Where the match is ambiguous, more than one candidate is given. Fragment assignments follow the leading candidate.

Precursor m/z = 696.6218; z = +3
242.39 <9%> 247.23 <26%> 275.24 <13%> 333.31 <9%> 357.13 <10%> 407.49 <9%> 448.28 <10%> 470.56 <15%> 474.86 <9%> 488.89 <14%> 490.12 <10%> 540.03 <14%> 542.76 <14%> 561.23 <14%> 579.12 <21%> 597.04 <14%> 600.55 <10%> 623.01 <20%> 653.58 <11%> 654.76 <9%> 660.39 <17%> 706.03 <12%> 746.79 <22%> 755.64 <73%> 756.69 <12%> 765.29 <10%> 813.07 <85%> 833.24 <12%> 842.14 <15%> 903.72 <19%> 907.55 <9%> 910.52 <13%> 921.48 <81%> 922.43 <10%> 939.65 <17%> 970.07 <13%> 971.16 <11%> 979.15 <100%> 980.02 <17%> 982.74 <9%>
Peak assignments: 247.23 -> y2, 579.12 -> y5, 907.55 -> y15^2+, 275.24 -> b2, 488.89 -> b8^2+, 597.04 -> b10^2+, 706.03 -> b11^2+, 755.64 -> b12^2+, 813.07 -> b13^2+, 921.48 -> b15^2+, 979.15 -> b16^2+, 660.39 -> y6-18, 970.07 -> b16-18^2+
Rank 1: HHC[+57.0215]QGKDLTDW[+31.9898]VDGC[+57.0215]DL, probability 0.90
Theoretical neutral mass: 2086.8473 Da | Bonds covered: 8 of 16 | Stretches of unproven order: C3-L8, T9-D10, G14-C15

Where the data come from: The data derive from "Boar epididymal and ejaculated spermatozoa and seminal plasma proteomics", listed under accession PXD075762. The biological material was derived from Sus scrofa domesticus. Recorded for this sample: strain: Pietrain; material: ejaculated spermatozoa; health: mature fertile; fraction: gel band 18; extract: SDS extraction, SDS-PAGE in-gel tryptic digest. Cleavage enzyme: trypsin. The fragmentation method was CID, and the measurements were made on LTQ Orbitrap Velos. Expect fragment mass errors of up to 0.5 m/z.